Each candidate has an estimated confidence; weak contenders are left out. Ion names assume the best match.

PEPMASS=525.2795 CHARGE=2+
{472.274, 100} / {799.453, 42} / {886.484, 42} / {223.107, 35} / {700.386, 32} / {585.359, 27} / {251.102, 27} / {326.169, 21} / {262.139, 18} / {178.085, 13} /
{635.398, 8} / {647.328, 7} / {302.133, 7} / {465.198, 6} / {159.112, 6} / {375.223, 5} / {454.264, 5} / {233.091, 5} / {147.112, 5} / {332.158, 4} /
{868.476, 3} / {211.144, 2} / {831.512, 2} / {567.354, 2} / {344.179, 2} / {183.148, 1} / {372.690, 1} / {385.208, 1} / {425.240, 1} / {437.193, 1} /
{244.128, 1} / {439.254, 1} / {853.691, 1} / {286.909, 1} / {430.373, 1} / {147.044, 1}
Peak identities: {"147.112": "y_1 +K", "262.139": "y_2 +D", "375.223": "y_3 +L", "472.274": "y_4 +P", "585.359": "y_5 +I", "700.386": "y_6 +D", "799.453": "y_7 +V", "886.484": "y_8 +S", "251.102": "b_2 +YS", "465.198": "b_4 +VD", "244.128": "y_2-H2O", "454.264": "y_4-H2O", "567.354": "y_5-H2O", "868.476": "y_8-H2O", "233.091": "b_2-H2O", "332.158": "b_3-H2O", "223.107": "a_2", "183.148": "internal IP-CO", "211.144": "internal IP", "302.133": "internal SVD", "326.169": "internal DIP", "425.240": "internal VDIP", "439.254": "internal DIPL"}
Proposed sequence: YSVDIPLDK
Probability: 99%
Modified residues: none
Calculated monoisotopic mass: 1048.5441 Da
Precursor error: +0.4 ppm
Explained intensity: 90%
From protein: Large ribosomal subunit protein eL27 (RPL27, P61353)
Residues: 85-93
Organism: Homo sapiens
Precursor neutral mass: 1048.544 Da

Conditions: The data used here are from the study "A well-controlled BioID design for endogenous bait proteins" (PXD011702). Sample origin: Homo sapiens. The sample: strain: HCT116; material: cells; treatment: doxorubicin and biotin; dose: doxorubicin 1 µM; biotin 50 µM; time: 24 h; medium: McCoy's 5A with dialyzed FBS; extract: streptavidin enrichment of biotinylated proteins. The enzyme used for digestion was trypsin. Instrument for these spectra: Q Exactive. Fragments with a clear isotope pattern were recalculated as singly charged ions.